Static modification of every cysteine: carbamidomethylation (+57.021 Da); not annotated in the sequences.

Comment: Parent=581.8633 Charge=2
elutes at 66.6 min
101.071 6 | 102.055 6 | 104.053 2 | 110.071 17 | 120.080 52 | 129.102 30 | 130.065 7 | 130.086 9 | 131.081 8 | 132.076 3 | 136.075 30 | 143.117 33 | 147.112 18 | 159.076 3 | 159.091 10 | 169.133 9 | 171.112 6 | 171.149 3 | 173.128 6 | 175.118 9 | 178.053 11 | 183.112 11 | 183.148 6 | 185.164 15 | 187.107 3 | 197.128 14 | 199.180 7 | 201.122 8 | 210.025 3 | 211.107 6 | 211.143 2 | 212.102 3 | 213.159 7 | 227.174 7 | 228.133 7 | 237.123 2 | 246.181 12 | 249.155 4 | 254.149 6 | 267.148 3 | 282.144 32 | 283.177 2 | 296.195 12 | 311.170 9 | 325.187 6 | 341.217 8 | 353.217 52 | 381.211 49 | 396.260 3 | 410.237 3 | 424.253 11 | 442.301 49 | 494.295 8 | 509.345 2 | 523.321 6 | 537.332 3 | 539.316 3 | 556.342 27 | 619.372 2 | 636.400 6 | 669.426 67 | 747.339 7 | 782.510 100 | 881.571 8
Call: (pyro)-QVAVILNPVVK (99%)
Error: -0.1 ppm
Bonds covered: 8 of 10
Source protein: Tetratricopeptide repeat protein 21A (TTC21A, Q8NDW8)
Organism: Homo sapiens
Precursor neutral mass: 1161.712 Da
Assigned peaks: 782.510 -> y7, 669.426 -> y6, 353.217 -> a4, 381.211 -> b4, 442.301 -> y4, 143.117 -> int(VA-CO), 282.144 -> b3, 129.102 -> y1-H2O, 556.342 -> y5, 147.112 -> y1, 185.164 -> int(VI-CO), 197.128 -> int(PV), 296.195 -> int(PVV), 246.181 -> y2, 424.253 -> int(LNPV), 183.112 -> a2, 311.170 -> int(NPV), 130.086 -> y1-NH3, 169.133 -> int(PV-CO), 341.217 -> int(ILN), 494.295 -> b5, 881.571 -> y8, 199.180 -> int(IL-CO), 227.174 -> int(IL), 213.159 -> int(VI), 228.133 -> int(LN), 254.149 -> a3, 101.071 -> imm. Q, 211.107 -> b2, 325.187 -> int(LNP), 171.112 -> int(VA), 410.237 -> int(NPVV), 539.316 -> y5-NH3, 212.102 -> int(NP)

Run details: Species of origin: Homo sapiens. The sample: material: ejaculated spermatozoa. The sample was digested using trypsin. Fragmentation by HCD.